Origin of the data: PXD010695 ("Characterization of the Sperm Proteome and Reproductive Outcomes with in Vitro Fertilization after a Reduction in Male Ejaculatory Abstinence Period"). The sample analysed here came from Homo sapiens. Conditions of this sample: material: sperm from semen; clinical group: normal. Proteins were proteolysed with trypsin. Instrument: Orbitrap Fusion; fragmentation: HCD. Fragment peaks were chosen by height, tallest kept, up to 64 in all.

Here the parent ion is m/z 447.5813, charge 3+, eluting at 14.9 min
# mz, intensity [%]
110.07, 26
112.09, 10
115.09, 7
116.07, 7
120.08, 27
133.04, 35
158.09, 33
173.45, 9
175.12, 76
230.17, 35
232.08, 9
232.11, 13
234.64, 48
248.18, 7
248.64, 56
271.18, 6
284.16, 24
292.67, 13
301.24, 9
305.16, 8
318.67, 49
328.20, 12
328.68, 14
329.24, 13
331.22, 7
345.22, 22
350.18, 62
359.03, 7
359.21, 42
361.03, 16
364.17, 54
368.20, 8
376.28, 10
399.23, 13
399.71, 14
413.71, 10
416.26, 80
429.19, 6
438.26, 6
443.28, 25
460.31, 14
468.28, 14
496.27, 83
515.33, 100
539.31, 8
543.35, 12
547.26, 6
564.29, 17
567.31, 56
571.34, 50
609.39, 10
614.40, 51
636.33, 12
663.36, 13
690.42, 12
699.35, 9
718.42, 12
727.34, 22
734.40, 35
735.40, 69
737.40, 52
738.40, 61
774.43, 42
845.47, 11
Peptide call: [+229.1629]-EHAC[+57.0215]VVAGLR, probability 0.99
Error: -0.9 ppm
Protein's organism: Homo sapiens
Precursor neutral mass: 1339.722 Da
Order not shown by the fragments: G8-L9
Peak identities: Imm-H (110.07), Imm-R-NH3 (112.09), Imm-C(cam) (133.04), y1-NH3 (158.09), y1 (175.12), intact tag (230.17), int. AC[+57.0215] (232.08), b2++ (248.64), y2-NH3 (271.18), b3++ (284.16), y3-NH3 (328.20), a1 (331.22), y3 (345.22), b1 (359.21), b4++ (364.17), y4-NH3 (399.23), b5++ (413.71), y4 (416.26), a2 (468.28), b2 (496.27), y5 (515.33), a3 (539.31), b3 (567.31), y6 (614.40), a4 (699.35), b4 (727.34), y7 (774.43), y8 (845.47)